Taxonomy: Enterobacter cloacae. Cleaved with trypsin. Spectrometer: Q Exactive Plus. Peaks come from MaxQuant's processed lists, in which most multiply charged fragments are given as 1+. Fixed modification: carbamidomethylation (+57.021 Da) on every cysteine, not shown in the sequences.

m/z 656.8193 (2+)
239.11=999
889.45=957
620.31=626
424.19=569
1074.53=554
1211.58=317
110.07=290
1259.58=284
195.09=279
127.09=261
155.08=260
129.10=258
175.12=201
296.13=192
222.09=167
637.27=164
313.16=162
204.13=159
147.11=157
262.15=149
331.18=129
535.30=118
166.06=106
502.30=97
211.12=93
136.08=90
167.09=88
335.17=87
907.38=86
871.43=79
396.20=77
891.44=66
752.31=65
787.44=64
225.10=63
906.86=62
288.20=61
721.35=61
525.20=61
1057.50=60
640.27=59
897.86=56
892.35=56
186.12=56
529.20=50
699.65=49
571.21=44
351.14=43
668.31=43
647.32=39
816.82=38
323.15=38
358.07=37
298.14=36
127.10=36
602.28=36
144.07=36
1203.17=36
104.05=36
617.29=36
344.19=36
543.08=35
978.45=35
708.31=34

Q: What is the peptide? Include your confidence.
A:
1) THGQPATPSTMGK (very strong)

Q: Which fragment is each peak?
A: {"104.05": "imm M", "110.07": "imm H", "129.10": "y1-H2O", "147.11": "y1", "167.09": "int(HG-CO)", "186.12": "y2-H2O", "195.09": "int(HG)", "204.13": "y2", "211.12": "a2", "239.11": "b2", "296.13": "b3", "335.17": "y3", "396.20": "a4", "424.19": "b4", "620.31": "y6", "721.35": "y7", "871.43": "y9-H2O", "889.45": "y9", "978.45": "b10", "1057.50": "y11-NH3", "1074.53": "y11", "1211.58": "y12"}

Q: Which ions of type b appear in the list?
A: b2, b3, b4 and b10.

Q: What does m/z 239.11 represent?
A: Peak at m/z 239.11, assigned b2: the first 2 residues (TH), charge 1+.